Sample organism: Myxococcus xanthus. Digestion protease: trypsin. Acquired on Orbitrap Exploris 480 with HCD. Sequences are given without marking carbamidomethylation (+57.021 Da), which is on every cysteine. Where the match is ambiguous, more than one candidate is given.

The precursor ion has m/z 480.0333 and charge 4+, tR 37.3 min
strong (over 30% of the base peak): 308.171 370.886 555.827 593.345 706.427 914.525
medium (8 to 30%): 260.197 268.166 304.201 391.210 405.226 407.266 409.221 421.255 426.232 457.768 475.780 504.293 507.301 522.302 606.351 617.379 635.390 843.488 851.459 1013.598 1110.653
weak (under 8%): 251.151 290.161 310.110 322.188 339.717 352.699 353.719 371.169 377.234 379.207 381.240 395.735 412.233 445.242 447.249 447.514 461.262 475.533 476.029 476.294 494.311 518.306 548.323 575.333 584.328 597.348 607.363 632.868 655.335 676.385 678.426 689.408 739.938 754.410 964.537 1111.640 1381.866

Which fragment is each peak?
260.197 -> y2 +LK, 407.266 -> y3 +F, 593.345 -> y4 +W, 843.488 -> y6 +HI, 914.525 -> y7 +A, 457.768 -> y7(2+), 1013.598 -> y8 +V, 507.301 -> y8(2+), 1110.653 -> y9 +P, 555.827 -> y9(2+), 370.886 -> y9(3+), 308.171 -> b3 +LGH, 421.255 -> b4 +I, 522.302 -> b5 +T, 635.390 -> b6 +L, 706.427 -> b7 +A, 353.719 -> b7(2+), 606.351 -> b12(2+), 504.293 -> b14(3+) +IW, 575.333 -> y4-H2O, 689.408 -> y5-NH3, 632.868 -> y11-H2O(2+), 739.938 -> y13-H2O(2+), 290.161 -> b3-H2O, 617.379 -> b6-H2O, 597.348 -> b12-H2O(2+), 494.311 -> a5, 678.426 -> a7, 475.533 -> p-H2O(4+), 475.780 -> p-NH3(4+), 251.151 -> internal-HI, 268.166 -> internal-PVA, 322.188 -> internal-AHI, 405.226 -> internal-PVAH, 409.221 -> internal-GHIT, 518.306 -> internal-PVAHI, 476.029 -> p-NH3(4+) 13C

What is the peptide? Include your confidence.
* LGHITLATPVAHIWFLK | 99%